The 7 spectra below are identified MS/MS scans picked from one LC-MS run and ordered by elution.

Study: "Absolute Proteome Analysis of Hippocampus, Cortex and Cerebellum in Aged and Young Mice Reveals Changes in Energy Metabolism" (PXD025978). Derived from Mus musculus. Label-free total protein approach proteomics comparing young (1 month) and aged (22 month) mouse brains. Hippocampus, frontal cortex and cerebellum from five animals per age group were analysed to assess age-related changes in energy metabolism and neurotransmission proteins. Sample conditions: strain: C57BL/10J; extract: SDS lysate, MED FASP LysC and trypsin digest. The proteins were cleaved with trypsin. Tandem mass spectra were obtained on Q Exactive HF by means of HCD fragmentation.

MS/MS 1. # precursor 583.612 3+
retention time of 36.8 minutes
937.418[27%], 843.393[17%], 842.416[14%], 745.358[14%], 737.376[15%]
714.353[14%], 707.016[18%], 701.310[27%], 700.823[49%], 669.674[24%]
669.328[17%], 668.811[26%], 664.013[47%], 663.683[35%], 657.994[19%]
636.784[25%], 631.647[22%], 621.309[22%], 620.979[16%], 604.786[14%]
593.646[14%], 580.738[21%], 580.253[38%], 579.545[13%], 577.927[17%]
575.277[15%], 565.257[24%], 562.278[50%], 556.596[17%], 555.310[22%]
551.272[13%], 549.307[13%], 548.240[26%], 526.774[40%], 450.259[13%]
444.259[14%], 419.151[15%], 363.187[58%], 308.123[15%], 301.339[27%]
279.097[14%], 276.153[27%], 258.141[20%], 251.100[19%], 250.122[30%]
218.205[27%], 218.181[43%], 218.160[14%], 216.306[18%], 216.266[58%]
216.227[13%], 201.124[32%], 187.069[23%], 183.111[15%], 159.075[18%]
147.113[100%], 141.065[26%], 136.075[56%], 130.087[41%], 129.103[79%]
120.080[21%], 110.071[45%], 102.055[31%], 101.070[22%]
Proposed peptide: RM(ox)FVNNEHDLQVCK
Chance of being right: 90%
Theoretical neutral mass: 1747.8134 Da | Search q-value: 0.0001 | Precursor neutral mass: 1747.814 Da
Peak identities:
937.418[27%] "unknown", 843.393[17%] "unknown", 842.416[14%] "y7", 745.358[14%] "unknown", 737.376[15%] "unknown"
714.353[14%] "unknown", 707.016[18%] "unknown", 701.310[27%] "unknown", 700.823[49%] "b11(2+)", 669.674[24%] "unknown"
669.328[17%] "unknown", 668.811[26%] "unknown", 664.013[47%] "unknown", 663.683[35%] "unknown", 657.994[19%] "unknown"
636.784[25%] "unknown", 631.647[22%] "unknown", 621.309[22%] "unknown", 620.979[16%] "unknown", 604.786[14%] "unknown"
593.646[14%] "unknown", 580.738[21%] "unknown", 580.253[38%] "b9(2+)", 579.545[13%] "unknown", 577.927[17%] "unknown"
575.277[15%] "unknown", 565.257[24%] "unknown", 562.278[50%] "p-CH4SO(3+)", 556.596[17%] "unknown", 555.310[22%] "unknown"
551.272[13%] "unknown", 549.307[13%] "unknown", 548.240[26%] "unknown", 526.774[40%] "unknown", 450.259[13%] "unknown"
444.259[14%] "unknown", 419.151[15%] "unknown", 363.187[58%] "unknown", 308.123[15%] "unknown", 301.339[27%] "unknown"
279.097[14%] "unknown", 276.153[27%] "a2", 258.141[20%] "unknown", 251.100[19%] "unknown", 250.122[30%] "y2"
218.205[27%] "unknown", 218.181[43%] "unknown", 218.160[14%] "unknown", 216.306[18%] "unknown", 216.266[58%] "unknown"
216.227[13%] "unknown", 201.124[32%] "unknown", 187.069[23%] "unknown", 183.111[15%] "unknown", 159.075[18%] "unknown"
147.113[100%] "y1", 141.065[26%] "unknown", 136.075[56%] "unknown", 130.087[41%] "y1-NH3", 129.103[79%] "y1-H2O"
120.080[21%] "Imm-F", 110.071[45%] "Imm-H", 102.055[31%] "Imm-E", 101.070[22%] "Imm-Q"

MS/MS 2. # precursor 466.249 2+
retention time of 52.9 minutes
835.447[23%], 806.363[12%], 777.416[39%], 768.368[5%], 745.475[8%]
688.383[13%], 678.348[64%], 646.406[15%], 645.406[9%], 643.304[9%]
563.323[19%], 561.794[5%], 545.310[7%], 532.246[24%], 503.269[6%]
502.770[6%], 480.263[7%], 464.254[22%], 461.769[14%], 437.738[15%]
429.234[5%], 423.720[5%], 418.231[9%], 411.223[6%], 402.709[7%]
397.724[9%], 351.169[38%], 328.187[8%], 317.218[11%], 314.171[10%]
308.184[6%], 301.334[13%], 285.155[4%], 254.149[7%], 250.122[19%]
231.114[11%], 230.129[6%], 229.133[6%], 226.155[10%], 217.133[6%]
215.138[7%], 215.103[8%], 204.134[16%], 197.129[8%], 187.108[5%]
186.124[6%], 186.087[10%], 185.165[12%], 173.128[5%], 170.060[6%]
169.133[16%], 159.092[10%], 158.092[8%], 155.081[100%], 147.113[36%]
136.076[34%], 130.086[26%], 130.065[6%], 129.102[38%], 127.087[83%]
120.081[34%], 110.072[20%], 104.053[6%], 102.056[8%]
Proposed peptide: GPVDVITCK
Chance of being right: 99%
Theoretical neutral mass: 930.4845 Da | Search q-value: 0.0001 | Precursor neutral mass: 930.483 Da
Peak identities:
835.447[23%] "unknown", 806.363[12%] "unknown", 777.416[39%] "y7", 768.368[5%] "unknown", 745.475[8%] "unknown"
688.383[13%] "unknown", 678.348[64%] "y6", 646.406[15%] "unknown", 645.406[9%] "unknown", 643.304[9%] "unknown"
563.323[19%] "y5", 561.794[5%] "unknown", 545.310[7%] "y5-H2O", 532.246[24%] "unknown", 503.269[6%] "unknown"
502.770[6%] "unknown", 480.263[7%] "unknown", 464.254[22%] "y4", 461.769[14%] "unknown", 437.738[15%] "y8(2+)"
429.234[5%] "int DVIT", 423.720[5%] "unknown", 418.231[9%] "unknown", 411.223[6%] "int PVDV", 402.709[7%] "unknown"
397.724[9%] "unknown", 351.169[38%] "y3", 328.187[8%] "int DVI", 317.218[11%] "unknown", 314.171[10%] "int VDV"
308.184[6%] "unknown", 301.334[13%] "unknown", 285.155[4%] "unknown", 254.149[7%] "b3", 250.122[19%] "y2"
231.114[11%] "unknown", 230.129[6%] "unknown", 229.133[6%] "unknown", 226.155[10%] "a3", 217.133[6%] "unknown"
215.138[7%] "int IT", 215.103[8%] "int VD", 204.134[16%] "unknown", 197.129[8%] "int PV", 187.108[5%] "int VD-CO"
186.124[6%] "unknown", 186.087[10%] "unknown", 185.165[12%] "unknown", 173.128[5%] "unknown", 170.060[6%] "unknown"
169.133[16%] "int PV-CO", 159.092[10%] "unknown", 158.092[8%] "unknown", 155.081[100%] "b2", 147.113[36%] "y1"
136.076[34%] "unknown", 130.086[26%] "y1-NH3", 130.065[6%] "unknown", 129.102[38%] "y1-H2O", 127.087[83%] "a2"
120.081[34%] "unknown", 110.072[20%] "unknown", 104.053[6%] "unknown", 102.056[8%] "unknown"

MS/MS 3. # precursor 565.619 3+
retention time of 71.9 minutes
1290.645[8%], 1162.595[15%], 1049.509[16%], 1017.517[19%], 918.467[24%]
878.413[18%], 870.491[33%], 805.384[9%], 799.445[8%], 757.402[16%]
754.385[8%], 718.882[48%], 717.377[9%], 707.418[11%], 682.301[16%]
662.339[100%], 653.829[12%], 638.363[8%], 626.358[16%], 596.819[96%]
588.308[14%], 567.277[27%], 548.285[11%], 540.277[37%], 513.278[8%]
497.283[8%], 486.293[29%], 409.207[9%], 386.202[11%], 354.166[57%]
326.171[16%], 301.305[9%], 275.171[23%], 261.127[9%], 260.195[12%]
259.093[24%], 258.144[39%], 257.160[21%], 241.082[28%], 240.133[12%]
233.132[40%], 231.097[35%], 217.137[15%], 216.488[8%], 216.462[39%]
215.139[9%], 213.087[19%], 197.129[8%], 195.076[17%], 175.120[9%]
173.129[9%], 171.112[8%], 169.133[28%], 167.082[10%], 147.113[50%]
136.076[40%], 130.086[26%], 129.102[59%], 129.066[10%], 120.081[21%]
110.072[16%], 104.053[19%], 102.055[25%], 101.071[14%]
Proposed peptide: EELMLRLQDYEQK
Chance of being right: 99%
Theoretical neutral mass: 1693.8345 Da | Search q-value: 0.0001 | Precursor neutral mass: 1693.835 Da
Peak identities:
1290.645[8%] "unknown", 1162.595[15%] "unknown", 1049.509[16%] "unknown", 1017.517[19%] "unknown", 918.467[24%] "unknown"
878.413[18%] "unknown", 870.491[33%] "unknown", 805.384[9%] "unknown", 799.445[8%] "unknown", 757.402[16%] "unknown"
754.385[8%] "b6-H2O", 718.882[48%] "y11(2+)", 717.377[9%] "unknown", 707.418[11%] "unknown", 682.301[16%] "y5"
662.339[100%] "y10(2+)", 653.829[12%] "y10-NH3(2+)", 638.363[8%] "unknown", 626.358[16%] "unknown", 596.819[96%] "y9(2+)"
588.308[14%] "y9-NH3(2+)", 567.277[27%] "y4", 548.285[11%] "unknown", 540.277[37%] "y8(2+)", 513.278[8%] "int RLQD"
497.283[8%] "unknown", 486.293[29%] "unknown", 409.207[9%] "unknown", 386.202[11%] "y3-H2O", 354.166[57%] "b3-H2O"
326.171[16%] "unknown", 301.305[9%] "unknown", 275.171[23%] "y2", 261.127[9%] "unknown", 260.195[12%] "unknown"
259.093[24%] "b2", 258.144[39%] "y2-NH3", 257.160[21%] "y2-H2O", 241.082[28%] "b2-H2O", 240.133[12%] "unknown"
233.132[40%] "unknown", 231.097[35%] "a2", 217.137[15%] "unknown", 216.488[8%] "unknown", 216.462[39%] "unknown"
215.139[9%] "unknown", 213.087[19%] "unknown", 197.129[8%] "unknown", 195.076[17%] "unknown", 175.120[9%] "unknown"
173.129[9%] "unknown", 171.112[8%] "unknown", 169.133[28%] "unknown", 167.082[10%] "unknown", 147.113[50%] "y1"
136.076[40%] "Imm-Y", 130.086[26%] "y1-NH3", 129.102[59%] "y1-H2O", 129.066[10%] "unknown", 120.081[21%] "unknown"
110.072[16%] "unknown", 104.053[19%] "Imm-M", 102.055[25%] "a1", 101.071[14%] "Imm-Q"

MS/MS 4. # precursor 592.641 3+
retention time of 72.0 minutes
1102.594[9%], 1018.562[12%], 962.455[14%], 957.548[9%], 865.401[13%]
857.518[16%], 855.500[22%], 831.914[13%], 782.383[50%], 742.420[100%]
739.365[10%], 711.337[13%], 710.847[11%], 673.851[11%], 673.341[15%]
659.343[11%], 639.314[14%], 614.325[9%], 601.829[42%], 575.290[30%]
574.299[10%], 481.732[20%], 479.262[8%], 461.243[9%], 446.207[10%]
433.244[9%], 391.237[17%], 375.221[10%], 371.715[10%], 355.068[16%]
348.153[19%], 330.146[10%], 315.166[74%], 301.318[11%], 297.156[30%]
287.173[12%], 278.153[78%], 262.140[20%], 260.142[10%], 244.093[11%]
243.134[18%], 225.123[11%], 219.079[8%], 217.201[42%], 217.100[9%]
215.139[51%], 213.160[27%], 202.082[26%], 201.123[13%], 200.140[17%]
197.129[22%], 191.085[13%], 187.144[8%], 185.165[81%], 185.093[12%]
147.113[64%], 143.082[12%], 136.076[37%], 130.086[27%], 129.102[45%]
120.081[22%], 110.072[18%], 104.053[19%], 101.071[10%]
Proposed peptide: IVSMNENMALRAALDK
Chance of being right: 99%
Theoretical neutral mass: 1774.9070 Da | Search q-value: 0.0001 | Precursor neutral mass: 1774.901 Da
Peak identities:
1102.594[9%] "y10", 1018.562[12%] "unknown", 962.455[14%] "unknown", 957.548[9%] "unknown", 865.401[13%] "unknown"
857.518[16%] "y8", 855.500[22%] "unknown", 831.914[13%] "y15(2+)", 782.383[50%] "y14(2+)", 742.420[100%] "unknown"
739.365[10%] "unknown", 711.337[13%] "unknown", 710.847[11%] "unknown", 673.851[11%] "unknown", 673.341[15%] "y12(2+)"
659.343[11%] "unknown", 639.314[14%] "unknown", 614.325[9%] "unknown", 601.829[42%] "unknown", 575.290[30%] "unknown"
574.299[10%] "unknown", 481.732[20%] "unknown", 479.262[8%] "unknown", 461.243[9%] "unknown", 446.207[10%] "unknown"
433.244[9%] "unknown", 391.237[17%] "unknown", 375.221[10%] "y3", 371.715[10%] "unknown", 355.068[16%] "unknown"
348.153[19%] "unknown", 330.146[10%] "unknown", 315.166[74%] "unknown", 301.318[11%] "unknown", 297.156[30%] "unknown"
287.173[12%] "unknown", 278.153[78%] "unknown", 262.140[20%] "y2", 260.142[10%] "unknown", 244.093[11%] "unknown"
243.134[18%] "unknown", 225.123[11%] "unknown", 219.079[8%] "unknown", 217.201[42%] "unknown", 217.100[9%] "unknown"
215.139[51%] "unknown", 213.160[27%] "b2", 202.082[26%] "unknown", 201.123[13%] "unknown", 200.140[17%] "unknown"
197.129[22%] "unknown", 191.085[13%] "unknown", 187.144[8%] "unknown", 185.165[81%] "a2", 185.093[12%] "unknown"
147.113[64%] "y1", 143.082[12%] "unknown", 136.076[37%] "unknown", 130.086[27%] "y1-NH3", 129.102[45%] "y1-H2O"
120.081[22%] "unknown", 110.072[18%] "unknown", 104.053[19%] "Imm-M", 101.071[10%] "unknown"

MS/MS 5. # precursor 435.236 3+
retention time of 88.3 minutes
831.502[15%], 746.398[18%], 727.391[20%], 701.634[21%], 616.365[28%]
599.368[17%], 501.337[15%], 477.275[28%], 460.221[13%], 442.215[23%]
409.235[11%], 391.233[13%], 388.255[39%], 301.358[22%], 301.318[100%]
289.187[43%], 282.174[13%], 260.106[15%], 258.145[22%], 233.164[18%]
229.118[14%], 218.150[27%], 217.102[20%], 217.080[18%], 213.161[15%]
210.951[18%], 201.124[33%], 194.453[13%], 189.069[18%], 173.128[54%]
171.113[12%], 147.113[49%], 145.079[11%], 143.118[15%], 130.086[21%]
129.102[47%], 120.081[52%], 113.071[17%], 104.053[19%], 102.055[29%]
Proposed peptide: SLGMAVEDLVAAK
Chance of being right: 99%
Theoretical neutral mass: 1302.6853 Da | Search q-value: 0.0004 | Precursor neutral mass: 1302.686 Da
Peak identities:
831.502[15%] "unknown", 746.398[18%] "unknown", 727.391[20%] "y7-H2O", 701.634[21%] "unknown", 616.365[28%] "y6"
599.368[17%] "unknown", 501.337[15%] "y5", 477.275[28%] "unknown", 460.221[13%] "b5", 442.215[23%] "b5-H2O"
409.235[11%] "unknown", 391.233[13%] "unknown", 388.255[39%] "y4", 301.358[22%] "unknown", 301.318[100%] "unknown"
289.187[43%] "y3", 282.174[13%] "unknown", 260.106[15%] "int GMA", 258.145[22%] "b3", 233.164[18%] "unknown"
229.118[14%] "int VE", 218.150[27%] "y2", 217.102[20%] "unknown", 217.080[18%] "unknown", 213.161[15%] "int LV"
210.951[18%] "unknown", 201.124[33%] "b2", 194.453[13%] "unknown", 189.069[18%] "int GM", 173.128[54%] "a2"
171.113[12%] "int LG", 147.113[49%] "y1", 145.079[11%] "unknown", 143.118[15%] "int LG-CO", 130.086[21%] "y1-NH3"
129.102[47%] "y1-H2O", 120.081[52%] "unknown", 113.071[17%] "unknown", 104.053[19%] "Imm-M", 102.055[29%] "Imm-E"

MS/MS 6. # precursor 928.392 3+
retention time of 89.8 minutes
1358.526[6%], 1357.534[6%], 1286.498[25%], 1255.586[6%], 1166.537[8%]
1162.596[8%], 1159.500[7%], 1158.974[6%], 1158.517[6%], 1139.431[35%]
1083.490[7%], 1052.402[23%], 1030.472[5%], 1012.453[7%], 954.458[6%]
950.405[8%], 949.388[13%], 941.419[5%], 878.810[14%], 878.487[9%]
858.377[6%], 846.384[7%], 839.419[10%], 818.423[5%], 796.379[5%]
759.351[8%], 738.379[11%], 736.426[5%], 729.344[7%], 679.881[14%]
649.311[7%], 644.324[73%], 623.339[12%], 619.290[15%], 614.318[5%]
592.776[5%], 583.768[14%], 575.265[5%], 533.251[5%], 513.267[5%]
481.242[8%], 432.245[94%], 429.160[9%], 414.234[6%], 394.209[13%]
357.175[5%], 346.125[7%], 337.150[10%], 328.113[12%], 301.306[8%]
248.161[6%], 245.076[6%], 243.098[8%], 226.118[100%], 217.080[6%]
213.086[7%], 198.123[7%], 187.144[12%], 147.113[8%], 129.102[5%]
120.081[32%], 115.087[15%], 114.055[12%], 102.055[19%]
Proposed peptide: (ac)-AEPQPASSGLTDETAFSCCSDPDPSTK
Chance of being right: 99%
Theoretical neutral mass: 2782.1586 Da | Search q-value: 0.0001 | Precursor neutral mass: 2782.154 Da
Peak identities:
1358.526[6%] "y13 13C", 1357.534[6%] "y13", 1286.498[25%] "y12", 1255.586[6%] "unknown", 1166.537[8%] "unknown"
1162.596[8%] "unknown", 1159.500[7%] "unknown", 1158.974[6%] "unknown", 1158.517[6%] "unknown", 1139.431[35%] "y11"
1083.490[7%] "unknown", 1052.402[23%] "y10", 1030.472[5%] "unknown", 1012.453[7%] "unknown", 954.458[6%] "unknown"
950.405[8%] "unknown", 949.388[13%] "y9", 941.419[5%] "unknown", 878.810[14%] "unknown", 878.487[9%] "unknown"
858.377[6%] "unknown", 846.384[7%] "y8", 839.419[10%] "unknown", 818.423[5%] "unknown", 796.379[5%] "unknown"
759.351[8%] "y7", 738.379[11%] "unknown", 736.426[5%] "unknown", 729.344[7%] "unknown", 679.881[14%] "unknown"
649.311[7%] "unknown", 644.324[73%] "y6", 623.339[12%] "unknown", 619.290[15%] "unknown", 614.318[5%] "unknown"
592.776[5%] "unknown", 583.768[14%] "unknown", 575.265[5%] "unknown", 533.251[5%] "unknown", 513.267[5%] "int PASSGL"
481.242[8%] "int PQPAS", 432.245[94%] "y4", 429.160[9%] "unknown", 414.234[6%] "y4-H2O", 394.209[13%] "int PQPA"
357.175[5%] "unknown", 346.125[7%] "int TDE", 337.150[10%] "unknown", 328.113[12%] "int DPD", 301.306[8%] "unknown"
248.161[6%] "y2", 245.076[6%] "int DE", 243.098[8%] "b2", 226.118[100%] "int PQ", 217.080[6%] "int TD"
213.086[7%] "int DP", 198.123[7%] "int PQ-CO", 187.144[12%] "unknown", 147.113[8%] "y1", 129.102[5%] "y1-H2O"
120.081[32%] "Imm-F", 115.087[15%] "unknown", 114.055[12%] "b1", 102.055[19%] "Imm-E"

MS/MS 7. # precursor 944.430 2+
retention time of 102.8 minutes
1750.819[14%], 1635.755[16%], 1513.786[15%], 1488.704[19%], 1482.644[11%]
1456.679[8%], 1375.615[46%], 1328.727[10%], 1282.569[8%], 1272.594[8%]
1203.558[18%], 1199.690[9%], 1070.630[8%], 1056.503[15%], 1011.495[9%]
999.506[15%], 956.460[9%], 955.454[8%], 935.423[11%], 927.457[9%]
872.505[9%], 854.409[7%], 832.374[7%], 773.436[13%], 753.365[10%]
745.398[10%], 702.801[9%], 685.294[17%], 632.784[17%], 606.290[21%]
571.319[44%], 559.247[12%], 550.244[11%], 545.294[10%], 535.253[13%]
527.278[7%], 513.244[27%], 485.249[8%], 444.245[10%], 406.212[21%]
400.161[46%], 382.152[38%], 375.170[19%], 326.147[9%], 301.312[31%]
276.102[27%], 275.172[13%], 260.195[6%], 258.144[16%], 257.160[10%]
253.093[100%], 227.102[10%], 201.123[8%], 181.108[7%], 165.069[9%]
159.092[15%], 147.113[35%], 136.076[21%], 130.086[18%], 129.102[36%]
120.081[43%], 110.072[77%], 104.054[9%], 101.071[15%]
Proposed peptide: HDFIGDFTTTFAEMQK
Chance of being right: 99%
Theoretical neutral mass: 1886.8509 Da | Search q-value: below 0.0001 | Precursor neutral mass: 1886.845 Da
Peak identities:
1750.819[14%] "y15", 1635.755[16%] "y14", 1513.786[15%] "unknown", 1488.704[19%] "y13", 1482.644[11%] "b13"
1456.679[8%] "unknown", 1375.615[46%] "y12", 1328.727[10%] "unknown", 1282.569[8%] "b11", 1272.594[8%] "unknown"
1203.558[18%] "y10", 1199.690[9%] "unknown", 1070.630[8%] "unknown", 1056.503[15%] "y9", 1011.495[9%] "unknown"
999.506[15%] "unknown", 956.460[9%] "y8 13C", 955.454[8%] "y8", 935.423[11%] "p-H2O(2+)", 927.457[9%] "unknown"
872.505[9%] "unknown", 854.409[7%] "y7", 832.374[7%] "unknown", 773.436[13%] "unknown", 753.365[10%] "y6"
745.398[10%] "unknown", 702.801[9%] "unknown", 685.294[17%] "b6", 632.784[17%] "b11-H2O(2+)", 606.290[21%] "y5"
571.319[44%] "unknown", 559.247[12%] "b10-H2O(2+)", 550.244[11%] "unknown", 545.294[10%] "unknown", 535.253[13%] "y4"
527.278[7%] "unknown", 513.244[27%] "b4", 485.249[8%] "a4", 444.245[10%] "unknown", 406.212[21%] "y3"
400.161[46%] "b3", 382.152[38%] "b3-H2O", 375.170[19%] "unknown", 326.147[9%] "unknown", 301.312[31%] "unknown"
276.102[27%] "unknown", 275.172[13%] "y2", 260.195[6%] "unknown", 258.144[16%] "y2-NH3", 257.160[10%] "y2-H2O"
253.093[100%] "b2", 227.102[10%] "unknown", 201.123[8%] "unknown", 181.108[7%] "unknown", 165.069[9%] "unknown"
159.092[15%] "unknown", 147.113[35%] "y1", 136.076[21%] "unknown", 130.086[18%] "y1-NH3", 129.102[36%] "y1-H2O"
120.081[43%] "Imm-F", 110.072[77%] "Imm-H", 104.054[9%] "Imm-M", 101.071[15%] "Imm-Q"